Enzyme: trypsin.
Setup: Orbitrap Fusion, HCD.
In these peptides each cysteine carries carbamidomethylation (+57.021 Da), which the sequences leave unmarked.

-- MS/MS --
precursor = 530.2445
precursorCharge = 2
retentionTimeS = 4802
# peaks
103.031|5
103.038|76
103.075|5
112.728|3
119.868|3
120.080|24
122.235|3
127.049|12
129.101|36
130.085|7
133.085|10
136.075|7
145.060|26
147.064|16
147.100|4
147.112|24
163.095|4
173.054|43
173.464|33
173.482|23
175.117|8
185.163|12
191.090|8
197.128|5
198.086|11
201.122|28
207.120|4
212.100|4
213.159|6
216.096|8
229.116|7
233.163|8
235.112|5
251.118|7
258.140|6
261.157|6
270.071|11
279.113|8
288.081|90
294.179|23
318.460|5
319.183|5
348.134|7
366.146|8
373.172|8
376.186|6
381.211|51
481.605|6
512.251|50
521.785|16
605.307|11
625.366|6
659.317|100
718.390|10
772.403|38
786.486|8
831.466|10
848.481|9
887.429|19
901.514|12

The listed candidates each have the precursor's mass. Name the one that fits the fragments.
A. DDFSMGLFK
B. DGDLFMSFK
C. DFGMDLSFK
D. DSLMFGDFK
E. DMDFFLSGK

B = DGDLFMSFK.

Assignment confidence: 0.99
Fragment assignments: 120.08 = imm. F | 129.10 = y1-H2O | 130.09 = y1-NH3 | 145.06 = a2 | 147.11 = y1 | 173.05 = b2 | 201.12 = internal DL-CO | 229.12 = internal DL | 233.16 = internal LF-CO | 251.12 = internal FM-CO | 261.16 = internal LF | 270.07 = b3-H2O | 279.11 = internal FM | 288.08 = b3 | 294.18 = y2 | 348.13 = internal FMS-H2O | 366.15 = internal FMS | 376.19 = internal DLF | 381.21 = y3 | 512.25 = y4 | 659.32 = y5 | 772.40 = y6 | 887.43 = y7